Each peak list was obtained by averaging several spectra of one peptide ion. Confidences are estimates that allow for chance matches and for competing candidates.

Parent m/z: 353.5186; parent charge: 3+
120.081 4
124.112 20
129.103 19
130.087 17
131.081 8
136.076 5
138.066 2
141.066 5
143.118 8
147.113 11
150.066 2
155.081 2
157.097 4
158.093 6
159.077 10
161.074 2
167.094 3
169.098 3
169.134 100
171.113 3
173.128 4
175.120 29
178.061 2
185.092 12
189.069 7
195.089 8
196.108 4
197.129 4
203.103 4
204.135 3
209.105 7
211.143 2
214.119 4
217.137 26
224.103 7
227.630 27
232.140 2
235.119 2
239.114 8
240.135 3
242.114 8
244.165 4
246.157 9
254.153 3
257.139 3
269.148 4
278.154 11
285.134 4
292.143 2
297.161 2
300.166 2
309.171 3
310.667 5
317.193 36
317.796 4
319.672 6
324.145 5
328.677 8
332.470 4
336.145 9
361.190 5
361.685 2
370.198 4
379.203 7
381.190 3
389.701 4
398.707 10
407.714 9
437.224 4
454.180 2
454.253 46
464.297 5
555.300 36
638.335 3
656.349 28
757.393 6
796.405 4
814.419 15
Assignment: LMGTTTHAAR (confidence 99%)
Chemical formula: C43H75N15O14S; Theoretical neutral mass: 1057.5339 Da; Explained intensity: 56%; Bonds covered: 8 of 9; Species: Escherichia coli; Order not fixed by the main ion series: L1-M2
Peak assignments:
131.08: int. GT-CO
141.07: int. GT-H2O
158.09: y1-NH3
159.08: int. GT
161.07: int. MG-CO
175.12: y1
185.09: int. TT-H2O
189.07: int. MG
203.10: int. TT
209.11: int. HA
217.14: a2
227.63: y4²⁺
239.11: int. TH
246.16: y2
269.15: y5-H2O²⁺
278.15: y5²⁺
300.17: y3-NH3
317.19: y3
319.67: y6-H2O²⁺
328.68: y6²⁺
370.20: y7-H2O²⁺
379.20: y7²⁺
381.19: int. THAA
398.71: y8-H2O²⁺
407.71: y8²⁺
437.22: y4-NH3
454.25: y4
555.30: y5
638.34: y6-H2O
656.35: y6
757.39: y7
796.41: y8-H2O
814.42: y8

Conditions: The sample was prepared from Escherichia coli. MS2 fragmentation method: HCD.